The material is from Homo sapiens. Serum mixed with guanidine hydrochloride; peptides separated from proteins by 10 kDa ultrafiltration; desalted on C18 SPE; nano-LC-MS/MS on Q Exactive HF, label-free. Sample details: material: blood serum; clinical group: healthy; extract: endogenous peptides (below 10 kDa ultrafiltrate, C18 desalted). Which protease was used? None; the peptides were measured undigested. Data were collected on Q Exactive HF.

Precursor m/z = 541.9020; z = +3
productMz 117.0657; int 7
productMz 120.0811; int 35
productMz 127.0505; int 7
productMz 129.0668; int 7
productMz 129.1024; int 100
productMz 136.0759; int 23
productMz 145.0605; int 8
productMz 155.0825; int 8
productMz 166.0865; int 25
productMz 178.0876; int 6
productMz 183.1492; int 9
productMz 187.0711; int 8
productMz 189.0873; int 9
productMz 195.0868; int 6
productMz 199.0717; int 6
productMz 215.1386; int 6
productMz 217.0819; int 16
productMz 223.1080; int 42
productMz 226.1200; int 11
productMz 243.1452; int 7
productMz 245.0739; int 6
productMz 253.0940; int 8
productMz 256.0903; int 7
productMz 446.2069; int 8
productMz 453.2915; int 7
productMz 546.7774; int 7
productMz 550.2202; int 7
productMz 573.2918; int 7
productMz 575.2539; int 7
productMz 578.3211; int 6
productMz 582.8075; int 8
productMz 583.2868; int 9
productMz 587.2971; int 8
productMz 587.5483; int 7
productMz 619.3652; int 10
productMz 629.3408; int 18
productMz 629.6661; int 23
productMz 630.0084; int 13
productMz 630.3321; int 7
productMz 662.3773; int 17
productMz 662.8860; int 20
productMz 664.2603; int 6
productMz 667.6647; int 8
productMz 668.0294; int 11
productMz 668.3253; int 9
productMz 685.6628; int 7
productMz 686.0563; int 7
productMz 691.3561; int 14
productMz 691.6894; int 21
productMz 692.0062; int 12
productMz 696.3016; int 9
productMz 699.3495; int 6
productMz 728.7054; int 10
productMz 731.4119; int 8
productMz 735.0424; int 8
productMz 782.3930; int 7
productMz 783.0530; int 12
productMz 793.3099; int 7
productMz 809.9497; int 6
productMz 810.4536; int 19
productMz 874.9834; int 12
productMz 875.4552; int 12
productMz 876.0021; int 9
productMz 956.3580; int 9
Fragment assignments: 120.0811 (immonium F); 136.0759 (immonium Y); 166.0865 (y1); 195.0868 (b2); 550.2202 (b5); 664.2603 (b6); 668.3253 (y6); 793.3099 (b7); 956.3580 (b8)
Candidate: HGPEENEYKSEGTF
Confidence: 90%
PTMs: none
Monoisotopic mass: 1622.6849 Da
From protein: Mitochondrial antiviral-signaling protein (MAVS, Q7Z434)
Location: 453-466
Species: Homo sapiens
Precursor neutral mass: 1622.684 Da
Order not shown by the fragments: H1-G2, P3-E5, K9-T13